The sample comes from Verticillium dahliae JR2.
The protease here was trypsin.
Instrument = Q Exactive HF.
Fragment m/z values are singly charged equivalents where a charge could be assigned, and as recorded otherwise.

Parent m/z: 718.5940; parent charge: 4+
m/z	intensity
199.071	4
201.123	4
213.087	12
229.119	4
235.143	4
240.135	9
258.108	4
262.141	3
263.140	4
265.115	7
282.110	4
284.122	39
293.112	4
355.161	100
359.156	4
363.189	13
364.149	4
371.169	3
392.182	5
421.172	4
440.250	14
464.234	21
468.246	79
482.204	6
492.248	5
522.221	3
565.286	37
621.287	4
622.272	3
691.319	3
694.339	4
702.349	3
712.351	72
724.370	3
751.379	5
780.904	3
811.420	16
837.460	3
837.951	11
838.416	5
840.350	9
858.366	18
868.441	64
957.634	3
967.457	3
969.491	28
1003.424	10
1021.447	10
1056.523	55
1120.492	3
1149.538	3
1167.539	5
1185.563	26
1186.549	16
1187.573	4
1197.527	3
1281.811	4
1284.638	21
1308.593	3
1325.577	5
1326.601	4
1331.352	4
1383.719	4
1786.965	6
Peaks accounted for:
int. VE-CO: 201.123
b2: 213.087
int. VE: 229.119
int. YV-CO: 235.143
int. PAA: 240.135
int. GAE: 258.108
y2: 262.141
int. YV: 263.140
b3: 284.122
int. EY: 293.112
b4: 355.161
int. ETGA: 359.156
y3: 363.189
int. AEY: 364.149
int. PWS: 371.169
int. EYV: 392.182
int. GAEY: 421.172
a5: 440.250
y4: 464.234
b5: 468.246
y5: 565.286
y6-H2O: 694.339
y6: 712.351
b7: 751.379
y7: 811.420
b8: 838.416
y8: 868.441
b9: 967.457
y9: 969.491
y10: 1056.523
y11: 1185.563
y12: 1284.638
y13: 1383.719
Potential peptides:
* DPAAIPWSETGAEYVVESTGVFTTTDK - 99%
Modified residues: none
Chemical formula: C128H191N29O46
Theoretical neutral mass: 2870.3498 Da
Precursor error: -1.0 ppm
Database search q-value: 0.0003
Precursor neutral mass: 2870.347 Da